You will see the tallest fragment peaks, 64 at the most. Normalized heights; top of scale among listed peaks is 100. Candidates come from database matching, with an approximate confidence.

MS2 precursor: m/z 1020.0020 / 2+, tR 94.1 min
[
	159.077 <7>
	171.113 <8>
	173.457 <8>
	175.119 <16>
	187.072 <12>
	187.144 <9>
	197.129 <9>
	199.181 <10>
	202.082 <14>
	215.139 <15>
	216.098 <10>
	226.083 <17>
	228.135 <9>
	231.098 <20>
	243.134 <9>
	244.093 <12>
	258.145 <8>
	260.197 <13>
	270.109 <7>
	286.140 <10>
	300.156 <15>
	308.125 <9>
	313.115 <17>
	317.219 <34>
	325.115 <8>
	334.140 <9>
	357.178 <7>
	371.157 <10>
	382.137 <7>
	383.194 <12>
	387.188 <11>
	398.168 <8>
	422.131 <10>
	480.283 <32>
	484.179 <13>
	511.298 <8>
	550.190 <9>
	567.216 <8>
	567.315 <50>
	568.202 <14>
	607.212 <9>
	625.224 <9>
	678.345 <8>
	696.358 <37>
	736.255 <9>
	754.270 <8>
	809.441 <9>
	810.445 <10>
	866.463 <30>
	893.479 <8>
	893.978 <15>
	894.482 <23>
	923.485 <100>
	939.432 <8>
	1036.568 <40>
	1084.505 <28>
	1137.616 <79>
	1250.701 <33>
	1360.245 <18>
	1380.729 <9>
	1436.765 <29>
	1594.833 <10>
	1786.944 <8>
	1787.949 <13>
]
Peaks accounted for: 260.197 = y2 +LK, 317.219 = y3 +G, 480.283 = y4 +Y, 567.315 = y5 +S, 696.358 = y6 +E, 809.441 = y7 +I, 866.463 = y8 +G, 923.485 = y9 +G, 1036.568 = y10 +L, 1137.616 = y11 +T, 1250.701 = y12 +I, 1436.765 = y14 +GE, 1594.833 = y16 +GT, 244.093 = b2 +EN, 678.345 = y6-H2O, 226.083 = b2-H2O, 313.115 = b3-H2O, 484.179 = b5-H2O, 216.098 = a2, 159.077 = GT internal, 171.113 = LG internal, 187.072 = GE internal, 187.144 = IT-CO internal, 197.129 = IT-H2O internal, 202.082 = NS internal, 215.139 = IT internal, 228.135 = LGG internal, 243.134 = EI internal, 300.156 = GEI internal, 308.125 = SYG internal, 357.178 = GGIE internal, 387.188 = GIES internal
Top hit: ENSNGTGEITLGGIESYGLK (99%)
PTMs: none; Molecular formula: C86H139N23O34; Monoisotopic mass: 2037.9855 Da; Share of listed intensity explained: 67%; Species: Fusobacterium nucleatum; Neutral mass: 2037.989 Da; Order taken from the database: E1-N2, S3-N4, G5-T6, G7-E8, L19-K20

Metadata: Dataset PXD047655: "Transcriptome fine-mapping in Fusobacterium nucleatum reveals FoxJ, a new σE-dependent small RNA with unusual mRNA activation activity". Biological source: Fusobacterium nucleatum subsp. nucleatum ATCC 23726. Sample details: strain: ATCC 23726; material: cells; genome: NZ_CP028109.1. The enzyme used for digestion was trypsin. Setup: Orbitrap Fusion, HCD.